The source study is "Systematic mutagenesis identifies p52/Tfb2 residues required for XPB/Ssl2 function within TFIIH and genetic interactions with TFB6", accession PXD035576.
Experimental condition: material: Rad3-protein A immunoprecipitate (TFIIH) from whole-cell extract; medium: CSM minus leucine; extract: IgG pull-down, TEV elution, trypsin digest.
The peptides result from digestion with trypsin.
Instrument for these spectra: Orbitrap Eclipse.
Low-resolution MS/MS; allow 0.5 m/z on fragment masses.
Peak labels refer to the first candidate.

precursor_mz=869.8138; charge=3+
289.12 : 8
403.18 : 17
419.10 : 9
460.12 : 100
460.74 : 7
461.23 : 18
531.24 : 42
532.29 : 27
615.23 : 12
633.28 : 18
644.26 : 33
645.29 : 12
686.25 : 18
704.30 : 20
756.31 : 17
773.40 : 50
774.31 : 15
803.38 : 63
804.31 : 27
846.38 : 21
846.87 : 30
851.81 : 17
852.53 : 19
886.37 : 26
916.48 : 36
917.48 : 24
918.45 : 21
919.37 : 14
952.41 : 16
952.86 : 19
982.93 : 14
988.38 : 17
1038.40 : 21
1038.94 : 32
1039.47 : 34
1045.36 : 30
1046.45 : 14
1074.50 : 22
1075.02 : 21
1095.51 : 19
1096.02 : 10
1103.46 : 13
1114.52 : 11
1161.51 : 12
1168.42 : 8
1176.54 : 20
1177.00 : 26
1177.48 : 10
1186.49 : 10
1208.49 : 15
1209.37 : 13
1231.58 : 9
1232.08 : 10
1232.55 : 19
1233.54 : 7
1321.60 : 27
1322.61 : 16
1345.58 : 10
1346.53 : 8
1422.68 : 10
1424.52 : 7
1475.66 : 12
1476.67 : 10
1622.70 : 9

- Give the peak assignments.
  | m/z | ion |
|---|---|
| 289.12 | y3 |
| 403.18 | y4 |
| 419.10 | b4 |
| 460.12 | y5 |
| 531.24 | y6 |
| 615.23 | b6-H2O |
| 633.28 | b6 |
| 644.26 | y7 |
| 645.29 | y7 M+1 |
| 686.25 | b7-H2O |
| 704.30 | b7 |
| 756.31 | y8-NH3 |
| 773.40 | y8 |
| 774.31 | y8 M+1 |
| 803.38 | b8 |
| 804.31 | b8 M+1 |
| 846.87 | y16^2 |
| 852.53 | b16-H2O^2 |
| 886.37 | y9 |
| 916.48 | b9 |
| 917.48 | b9 M+1 |
| 952.86 | y18^2 |
| 982.93 | b18^2 |
| 988.38 | y19^2 |
| 1038.40 | y20^2 |
| 1039.47 | b19^2 |
| 1045.36 | b10 |
| 1046.45 | b10 M+1 |
| 1074.50 | b20^2 |
| 1095.51 | y21^2 |
| 1103.46 | b21^2 |
| 1114.52 | y11 |
| 1177.00 | y22^2 |
| 1208.49 | b11 |
| 1209.37 | b11 M+1 |
| 1231.58 | b24^2 |
| 1321.60 | b12 |
| 1322.61 | b12 M+1 |
| 1422.68 | b13 |
| 1622.70 | b15 |

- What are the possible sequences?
  AAIYLTAVLEYLTAEVLELAGNAAK (99%)

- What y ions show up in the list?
  y3, y4, y5, y6, y7, y8, y9, y11, y16, y18, y19, y20, y21 and y22.

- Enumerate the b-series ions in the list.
  b4, b6, b7, b8, b9, b10, b11, b12, b13, b15, b18, b19, b20, b21 and b24.